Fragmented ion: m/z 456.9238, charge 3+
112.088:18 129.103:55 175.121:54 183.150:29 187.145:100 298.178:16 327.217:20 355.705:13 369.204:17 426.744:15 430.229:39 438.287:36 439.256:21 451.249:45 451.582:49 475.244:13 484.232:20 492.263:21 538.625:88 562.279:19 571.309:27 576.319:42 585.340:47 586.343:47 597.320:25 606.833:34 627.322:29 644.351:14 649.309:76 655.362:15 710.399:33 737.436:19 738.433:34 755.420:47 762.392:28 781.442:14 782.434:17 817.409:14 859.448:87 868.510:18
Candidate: RAPLPGERPYGR [90%]
Modified residues: none
Precursor error: +5.4 ppm
Bond coverage: 5 of 11
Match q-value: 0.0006
Neutral mass: 1367.750 Da
Ions assigned: 112.088 imm R-NH3; 175.121 y1; 438.287 b4; 439.256 b8²⁺; 451.249 parent-NH3³⁺; 451.582 parent-NH3³⁺ 13C; 492.263 y4; 571.309 y10²⁺; 606.833 y11²⁺; 817.409 y7-NH3
Likely co-fragmented peptide: TLGRPQSTKPLSSYHR (4+), giving 475.244 y3; 562.279 y4; 649.309 y5; 762.392 y6; 859.448 y7

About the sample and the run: Sample conditions: material: cells; genotype: wild type; treatment: electron donor: ethanol; dose: 20 mM; medium: sulfate basal medium with cobalt and vitamin B12; time: mid-exponential phase. The peptides come from proteins digested with trypsin. These are HCD spectra acquired on Orbitrap Exploris 480.